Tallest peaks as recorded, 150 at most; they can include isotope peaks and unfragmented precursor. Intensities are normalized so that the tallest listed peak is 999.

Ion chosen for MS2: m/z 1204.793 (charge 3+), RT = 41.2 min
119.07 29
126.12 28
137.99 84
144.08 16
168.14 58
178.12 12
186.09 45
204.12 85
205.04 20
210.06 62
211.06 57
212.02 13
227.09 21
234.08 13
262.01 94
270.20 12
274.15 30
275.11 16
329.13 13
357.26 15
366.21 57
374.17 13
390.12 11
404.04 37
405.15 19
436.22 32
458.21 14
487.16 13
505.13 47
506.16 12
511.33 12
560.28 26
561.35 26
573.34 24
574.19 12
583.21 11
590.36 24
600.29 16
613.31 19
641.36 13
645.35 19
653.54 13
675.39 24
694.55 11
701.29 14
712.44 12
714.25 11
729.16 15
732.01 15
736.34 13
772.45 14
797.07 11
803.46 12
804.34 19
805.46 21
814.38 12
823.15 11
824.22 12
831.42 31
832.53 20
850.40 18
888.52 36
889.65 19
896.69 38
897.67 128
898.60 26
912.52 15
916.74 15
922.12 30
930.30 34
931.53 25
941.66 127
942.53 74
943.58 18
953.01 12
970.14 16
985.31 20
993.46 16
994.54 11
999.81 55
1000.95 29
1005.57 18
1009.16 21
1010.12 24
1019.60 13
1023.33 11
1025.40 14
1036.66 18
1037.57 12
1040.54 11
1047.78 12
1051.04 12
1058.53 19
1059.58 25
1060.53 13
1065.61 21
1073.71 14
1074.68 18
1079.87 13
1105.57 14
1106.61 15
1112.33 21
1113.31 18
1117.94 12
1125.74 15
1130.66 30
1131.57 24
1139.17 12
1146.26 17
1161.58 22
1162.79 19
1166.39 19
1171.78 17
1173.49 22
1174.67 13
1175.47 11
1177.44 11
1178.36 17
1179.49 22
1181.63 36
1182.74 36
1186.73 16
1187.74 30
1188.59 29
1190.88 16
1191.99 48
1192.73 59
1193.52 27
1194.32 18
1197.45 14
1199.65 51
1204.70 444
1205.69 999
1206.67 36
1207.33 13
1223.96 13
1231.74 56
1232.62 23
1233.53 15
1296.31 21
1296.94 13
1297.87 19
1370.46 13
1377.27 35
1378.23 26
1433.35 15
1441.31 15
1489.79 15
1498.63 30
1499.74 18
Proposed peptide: TC(cam)QDINEC(cam)ETTN(deam)EC(cam)REDEMC(cam)WNYHGGFR (prob. 0.45); TC(cam)QDINEC(cam)ETTNEC(cam)R(cit)EDEMC(cam)WNYHGGFR (prob. 0.15)
The fragments leave the site open.
Precursor neutral mass: 3611.357 Da
Annotated peaks (first sequence):
mz,ion
436.22,y4
573.34,y5
736.34,y6
850.40,y7
1009.16,y15++
1073.71,y16++
1181.63,y18++
1231.74,y19++
1441.31,y22++
262.01,b2
390.12,b3
505.13,b4
487.16,b4-H2O
600.29,b5-H2O
714.25,b6-H2O
234.08,a2
506.16,b4 isotope

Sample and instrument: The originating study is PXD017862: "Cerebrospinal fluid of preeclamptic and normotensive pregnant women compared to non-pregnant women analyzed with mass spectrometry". Species of origin: Homo sapiens. Digestion: trypsin. MS2 spectra: HCD, acquired on Orbitrap Fusion Lumos. MS2 resolution: low (0.5 m/z tolerance).